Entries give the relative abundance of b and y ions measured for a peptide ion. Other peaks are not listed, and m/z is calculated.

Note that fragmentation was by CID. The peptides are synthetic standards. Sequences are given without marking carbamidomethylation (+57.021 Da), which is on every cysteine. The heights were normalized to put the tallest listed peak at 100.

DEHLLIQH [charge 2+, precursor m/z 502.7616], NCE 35
156.08 25 y1
245.08 3 b2
248.11 5 b4²⁺
284.14 8 y2
380.73 100 y6²⁺
382.14 34 b3
397.22 24 y3
425.23 1 b7²⁺
445.25 31 y7²⁺
495.22 29 b4
510.30 22 y4

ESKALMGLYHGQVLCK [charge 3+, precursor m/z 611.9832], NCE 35
307.14 8 y2
420.23 8 y3
421.22 54 y7²⁺
502.75 23 y8²⁺
519.30 8 y4
565.79 62 b10²⁺
587.81 46 y10²⁺
594.30 46 b11²⁺
653.33 38 y11²⁺
704.38 100 y6
709.87 77 y12²⁺
745.39 92 y13²⁺
809.43 15 y14²⁺
841.43 15 y7
844.42 23 b15²⁺

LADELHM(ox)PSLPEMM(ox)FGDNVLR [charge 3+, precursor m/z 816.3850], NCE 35
288.20 5 y2
300.16 2 b3
387.27 3 y3
410.72 1 y7²⁺
429.20 2 b4
462.22 1 b8²⁺
484.24 3 y8²⁺
501.31 10 y4
505.73 2 b9²⁺
542.28 2 b5
549.76 3 y9²⁺
562.28 4 b10²⁺
610.80 1 b11²⁺
616.34 7 y5
662.80 100 y11²⁺
673.36 32 y6
675.32 4 b12²⁺
679.34 7 b6
719.35 10 y12²⁺
740.84 12 b13²⁺
762.86 5 y13²⁺
820.43 4 y7
826.38 6 b7
884.91 7 y15²⁺
887.90 17 b15²⁺
916.41 5 b16²⁺
923.43 1 b8
953.44 7 y16²⁺
967.47 10 y8
973.92 5 b17²⁺
1009.98 3 y17²⁺
1010.46 8 b9
1030.94 1 b18²⁺
1074.50 7 y18²⁺
1080.48 12 b19²⁺
1098.51 8 y9
1123.55 49 b10
1132.01 6 y19²⁺
1137.02 14 b20²⁺
1167.53 2 y20²⁺
1227.55 2 y10
1324.60 16 y11
1349.64 3 b12

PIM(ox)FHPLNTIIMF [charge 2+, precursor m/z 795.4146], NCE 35
297.13 9 y2
358.18 2 b3
410.21 4 y3
483.75 1 b8²⁺
505.25 1 b4
534.27 10 b9²⁺
590.81 23 b10²⁺
624.34 2 y5
642.31 11 b5
647.35 100 b11²⁺
690.35 2 y11²⁺
712.88 68 b12²⁺
738.39 4 y6
739.36 4 b6
746.89 9 y12²⁺
852.44 4 b7
948.52 8 y8
966.49 6 b8
1067.53 6 b9
1085.58 1 y9
1180.62 26 b10
1232.65 1 y10
1293.70 29 b11
1379.69 1 y11

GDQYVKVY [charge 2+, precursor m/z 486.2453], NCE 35
173.06 5 b2
182.08 100 y1
281.15 32 y2
301.11 15 b3
346.17 1 b6²⁺
395.71 18 b7²⁺
400.22 48 y6²⁺
409.24 54 y3
457.73 4 y7²⁺
464.18 27 b4
508.31 39 y4
563.25 55 b5
671.38 42 y5
691.34 14 b6
790.41 99 b7
799.43 5 y6

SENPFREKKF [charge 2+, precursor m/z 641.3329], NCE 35
217.08 6 b2
294.18 16 y2
331.12 2 b3
366.18 2 b6²⁺
422.28 8 y3
428.18 1 b4
476.27 10 y7²⁺
494.75 4 b8²⁺
533.30 38 y8²⁺
551.32 3 y4
558.79 100 b9²⁺
597.82 2 y9²⁺
707.42 3 y5
731.35 8 b6
854.49 2 y6
860.39 15 b7
951.54 18 y7
988.48 59 b8
1065.58 3 y8

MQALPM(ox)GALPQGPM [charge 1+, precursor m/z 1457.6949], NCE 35
529.24 20 y5
642.33 9 y6
688.32 2 b6
713.37 1 y7
745.34 8 b7
770.39 2 y8
816.37 11 b8
929.46 100 b9
1014.47 85 y10
1026.51 2 b10
1127.56 12 y11
1154.57 25 b11
1198.60 7 y12
1211.59 25 b12
1308.64 3 b13

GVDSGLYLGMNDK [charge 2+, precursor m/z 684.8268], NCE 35
262.14 4 y2
272.12 4 b3
359.16 9 b4
376.18 19 y3
416.18 4 b5
420.70 1 y7²⁺
477.24 1 y8²⁺
507.22 18 y4
529.26 33 b6
549.27 3 y10²⁺
564.24 100 y5
606.78 18 y11²⁺
656.32 95 y12²⁺
677.33 50 y6
692.33 8 b7
805.41 65 b8
840.39 82 y7
862.43 15 b9
953.48 17 y8
993.47 21 b10
1010.50 21 y9
1097.53 17 y10
1107.51 9 b11
1212.56 15 y11
1222.54 10 b12

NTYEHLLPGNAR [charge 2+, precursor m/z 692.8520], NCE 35
216.10 1 b2
246.16 2 y2
360.20 4 y3
379.16 4 b3
417.22 4 y4
436.22 2 b7²⁺
439.25 10 y8²⁺
484.75 2 b8²⁺
503.78 3 y9²⁺
508.20 4 b4
513.26 2 b9²⁺
514.27 100 y5
570.28 2 b10²⁺
585.31 19 y10²⁺
605.80 5 b11²⁺
627.36 57 y6
635.83 15 y11²⁺
645.26 26 b5
740.44 31 y7
758.35 37 b6
871.43 42 b7
877.50 22 y8
968.48 2 b8
1006.54 9 y9
1169.61 3 y10
1210.59 3 b11

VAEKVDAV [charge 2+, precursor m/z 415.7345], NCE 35
171.11 35 b2
189.12 4 y2
300.16 5 b3
304.15 2 y3
357.20 8 b7²⁺
366.20 2 y7²⁺
403.22 1 y4
428.25 2 b4
527.32 4 b5
531.31 11 y5
642.35 14 b6
660.36 100 y6
713.38 44 b7
731.39 26 y7